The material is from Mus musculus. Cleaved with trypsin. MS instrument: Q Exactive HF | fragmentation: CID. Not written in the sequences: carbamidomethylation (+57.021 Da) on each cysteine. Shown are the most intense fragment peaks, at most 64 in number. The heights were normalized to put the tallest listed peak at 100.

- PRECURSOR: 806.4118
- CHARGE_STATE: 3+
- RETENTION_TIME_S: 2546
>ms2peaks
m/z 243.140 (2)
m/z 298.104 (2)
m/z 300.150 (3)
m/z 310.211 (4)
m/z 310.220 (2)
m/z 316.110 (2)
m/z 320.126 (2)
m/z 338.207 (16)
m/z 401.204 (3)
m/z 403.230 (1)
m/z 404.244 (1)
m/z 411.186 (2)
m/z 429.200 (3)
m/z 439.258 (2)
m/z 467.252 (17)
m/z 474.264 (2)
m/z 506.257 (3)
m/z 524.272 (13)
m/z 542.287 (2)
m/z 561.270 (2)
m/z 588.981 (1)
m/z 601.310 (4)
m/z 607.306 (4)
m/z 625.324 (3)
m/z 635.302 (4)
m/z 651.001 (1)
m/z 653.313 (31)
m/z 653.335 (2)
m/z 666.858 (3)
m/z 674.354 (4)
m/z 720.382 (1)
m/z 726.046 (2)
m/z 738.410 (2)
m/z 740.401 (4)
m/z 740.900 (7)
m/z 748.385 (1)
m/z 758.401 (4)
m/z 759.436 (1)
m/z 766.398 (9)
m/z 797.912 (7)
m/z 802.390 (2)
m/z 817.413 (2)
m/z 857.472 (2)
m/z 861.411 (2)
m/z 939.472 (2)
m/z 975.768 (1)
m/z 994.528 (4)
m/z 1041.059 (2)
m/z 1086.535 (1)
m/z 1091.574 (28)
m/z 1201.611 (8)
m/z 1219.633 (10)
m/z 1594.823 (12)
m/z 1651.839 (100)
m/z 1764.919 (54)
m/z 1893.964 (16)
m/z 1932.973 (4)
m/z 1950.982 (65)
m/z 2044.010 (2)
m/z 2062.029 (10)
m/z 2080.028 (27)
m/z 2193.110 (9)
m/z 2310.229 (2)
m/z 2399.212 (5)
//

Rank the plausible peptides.
  (pyro)-QLLEGEIGDFLQPHVFHAVER (99%)

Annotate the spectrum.
a3 at 310.211; internal GDF at 320.126; b3 at 338.207; y3 at 403.230; internal LEGE at 429.200; a4 at 439.258; b4 at 467.252; y4 at 474.264; b5-H2O at 506.257; b5 at 524.272; y10-H2O 2+ at 601.310; a6 at 625.324; b6-H2O at 635.302; b6 at 653.313; y11 2+ at 666.858; y12 2+ at 740.401; y12 2+ M+1 at 740.900; b7-H2O at 748.385; y6 at 758.401; b7 at 766.398; y13 2+ at 797.912; y14-H2O 2+ at 817.413; y7 at 857.472; y8 at 994.528; y9 at 1091.574; y10-H2O at 1201.611; y10 at 1219.633; y13 at 1594.823; y14 at 1651.839; y15 at 1764.919; y16 at 1893.964; y17-H2O at 1932.973; y17 at 1950.982; y18-H2O at 2062.029; y18 at 2080.028; y19 at 2193.110

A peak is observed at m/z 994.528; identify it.
At m/z 994.528 the ion is y8, which denotes the last 8 residues (HVFHAVER), charge 1+.

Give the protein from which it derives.
Trichohyalin-like protein 1 (Tchhl1, Q9D3P1), residues 36 to 56.

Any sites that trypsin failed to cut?
No.